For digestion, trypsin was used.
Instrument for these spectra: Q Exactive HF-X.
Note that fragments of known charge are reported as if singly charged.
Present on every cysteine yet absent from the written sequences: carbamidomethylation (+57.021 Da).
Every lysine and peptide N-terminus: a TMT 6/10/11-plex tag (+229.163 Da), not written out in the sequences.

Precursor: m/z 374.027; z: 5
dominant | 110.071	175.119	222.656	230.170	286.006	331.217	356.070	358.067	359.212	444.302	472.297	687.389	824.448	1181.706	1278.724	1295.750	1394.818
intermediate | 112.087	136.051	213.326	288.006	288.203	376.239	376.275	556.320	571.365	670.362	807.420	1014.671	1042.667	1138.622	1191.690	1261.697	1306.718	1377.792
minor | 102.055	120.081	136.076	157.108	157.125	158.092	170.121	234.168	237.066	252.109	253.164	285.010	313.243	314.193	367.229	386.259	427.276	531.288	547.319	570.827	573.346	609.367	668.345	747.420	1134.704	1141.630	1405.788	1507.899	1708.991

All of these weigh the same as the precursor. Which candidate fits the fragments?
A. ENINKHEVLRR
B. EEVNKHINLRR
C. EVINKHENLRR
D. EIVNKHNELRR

Answer D: EIVNKHNELRR. Matched fragment ions of the b and y series: 6 for A, 7 for B, 12 for C and 15 for D.

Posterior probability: 0.99
Peaks accounted for: y1 (175.119), y2 (331.217), y3 (444.302), y3 2+ (222.656), y4 (573.346), y5 (687.389), y6 (824.448), y7 (1181.706), y8 (1295.750), y9 (1394.818), y10 (1507.899), b1 (359.212), b2 (472.297), b3 (571.365), b5 (1042.667), y1-H2O (157.108), y1-NH3 (158.092), y2-NH3 (314.193), y3-NH3 (427.276), y4-NH3 (556.320), y5-NH3 (670.362), y6-NH3 (807.420), y8-NH3 (1278.724), y9-NH3 (1377.792), b8-NH3 (1405.788), a5 (1014.671), int. HN (252.109), int. NKH (609.367), immonium E (102.055), immonium H (110.071), immonium R-NH3 (112.087), tag ion (230.170)